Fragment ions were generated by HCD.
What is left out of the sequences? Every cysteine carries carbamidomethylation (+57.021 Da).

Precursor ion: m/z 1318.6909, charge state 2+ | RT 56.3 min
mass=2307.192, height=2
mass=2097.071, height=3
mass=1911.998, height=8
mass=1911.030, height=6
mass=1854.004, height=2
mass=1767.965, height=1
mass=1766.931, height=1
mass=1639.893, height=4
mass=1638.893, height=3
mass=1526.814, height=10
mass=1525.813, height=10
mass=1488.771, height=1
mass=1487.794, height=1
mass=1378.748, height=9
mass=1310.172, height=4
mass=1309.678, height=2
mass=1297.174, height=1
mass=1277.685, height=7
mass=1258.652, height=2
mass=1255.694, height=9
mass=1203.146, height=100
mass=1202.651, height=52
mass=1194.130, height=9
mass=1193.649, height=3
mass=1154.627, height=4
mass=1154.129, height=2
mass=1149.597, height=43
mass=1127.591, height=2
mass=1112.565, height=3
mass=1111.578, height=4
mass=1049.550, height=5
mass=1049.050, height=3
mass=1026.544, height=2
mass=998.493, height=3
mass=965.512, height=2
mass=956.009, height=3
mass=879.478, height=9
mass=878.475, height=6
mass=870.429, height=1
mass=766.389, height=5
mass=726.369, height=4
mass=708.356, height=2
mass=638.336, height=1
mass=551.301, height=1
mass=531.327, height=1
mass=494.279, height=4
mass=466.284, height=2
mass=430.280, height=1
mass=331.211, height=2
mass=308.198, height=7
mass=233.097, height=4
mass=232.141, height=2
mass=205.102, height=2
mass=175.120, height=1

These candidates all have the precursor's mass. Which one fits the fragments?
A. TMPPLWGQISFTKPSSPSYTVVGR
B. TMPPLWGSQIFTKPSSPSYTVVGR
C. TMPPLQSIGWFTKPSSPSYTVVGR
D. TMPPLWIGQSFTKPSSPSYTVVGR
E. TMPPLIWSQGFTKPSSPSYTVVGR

Candidate B. Tally of matched b and y ions: 24 for A, 28 for B, 20 for C, 23 for D and 20 for E.

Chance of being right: 0.99
Matched peaks: {"y(1)": 175.120, "a(2)": 205.102, "y(2)": 232.141, "b(2)": 233.097, "internal-PPL": 308.198, "y(3)": 331.211, "y(4)": 430.280, "internal-PPLW": 494.279, "y(5)": 531.327, "internal-PPLWG": 551.301, "internal-PPLWGS": 638.336, "b(6)-H2O": 708.356, "b(6)": 726.369, "b(8)": 870.429, "y(8)": 878.475, "y(18)²⁺": 956.009, "y(9)": 965.512, "b(9)": 998.493, "y(19)²⁺": 1049.050, "y(19)²⁺+i": 1049.550, "b(10)": 1111.578, "y(11)": 1149.597, "y(21)²⁺": 1154.129, "y(21)²⁺+i": 1154.627, "y(22)-H2O²⁺": 1193.649, "b(22)-H2O²⁺": 1194.130, "y(22)²⁺": 1202.651, "b(22)²⁺": 1203.146, "b(11)": 1258.652, "y(12)": 1277.685, "p-H2O²⁺": 1309.678, "p-NH3²⁺": 1310.172, "y(13)": 1378.748, "b(13)": 1487.794, "y(14)": 1525.813, "y(14)+i": 1526.814, "y(15)": 1638.893, "y(15)+i": 1639.893, "y(16)": 1766.931, "y(17)": 1854.004, "y(18)": 1911.030, "y(19)": 2097.071, "y(21)": 2307.192}